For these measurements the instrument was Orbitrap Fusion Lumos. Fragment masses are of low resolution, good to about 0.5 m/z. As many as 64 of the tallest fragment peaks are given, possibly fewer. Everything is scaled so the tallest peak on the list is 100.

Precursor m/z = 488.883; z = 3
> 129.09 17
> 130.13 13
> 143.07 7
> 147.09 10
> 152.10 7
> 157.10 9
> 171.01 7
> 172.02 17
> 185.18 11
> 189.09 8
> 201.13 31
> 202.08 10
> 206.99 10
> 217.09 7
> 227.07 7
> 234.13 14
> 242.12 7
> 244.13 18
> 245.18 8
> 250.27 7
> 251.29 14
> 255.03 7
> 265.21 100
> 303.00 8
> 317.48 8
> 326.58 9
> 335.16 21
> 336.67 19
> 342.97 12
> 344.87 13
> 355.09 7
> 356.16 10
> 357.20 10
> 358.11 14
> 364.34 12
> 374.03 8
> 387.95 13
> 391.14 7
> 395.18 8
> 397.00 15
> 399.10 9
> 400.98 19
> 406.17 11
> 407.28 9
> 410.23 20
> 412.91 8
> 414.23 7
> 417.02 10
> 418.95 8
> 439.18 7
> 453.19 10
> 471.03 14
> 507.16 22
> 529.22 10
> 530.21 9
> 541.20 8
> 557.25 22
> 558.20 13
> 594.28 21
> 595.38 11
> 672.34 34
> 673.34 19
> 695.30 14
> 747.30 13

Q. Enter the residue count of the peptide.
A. It has 13 residues.

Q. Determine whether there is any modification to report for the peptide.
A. Yes. To be listed: phosphorylation on S4.

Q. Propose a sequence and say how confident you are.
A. RSPS(+79.97)FDTSTATSK
Est. probability: 0.90
Runners-up: RS(+79.97)PSFDTSTATSK - 0.05
The fragments leave the site open.

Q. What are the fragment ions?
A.
* 129.09 = a1 or y1-H2O
* 147.09 = y1
* 171.01 = b3^2
* 217.09 = y2-NH3
* 227.07 = b2-NH3
* 234.13 = y2
* 244.13 = b2
* 335.16 = y3
* 336.67 = b6-H3PO4^2
* 406.17 = y4
* 410.23 = b4-H3PO4
* 507.16 = y5
* 557.25 = b5-H3PO4
* 594.28 = y6
* 595.38 = y6 13C
* 672.34 = b6-H3PO4
* 673.34 = b6-H3PO4 13C
* 695.30 = y7

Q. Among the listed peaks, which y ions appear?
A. y1, y2, y3, y4, y5, y6 and y7.

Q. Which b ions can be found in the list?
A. b2 and b3.

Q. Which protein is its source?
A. Protein dispatched homolog 2 (Disp2, Q8CIP5), residues 1118 to 1130.

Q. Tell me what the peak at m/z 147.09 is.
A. The peak at m/z 147.09 is the ion y1, which here means the last residue (K), charge 1+.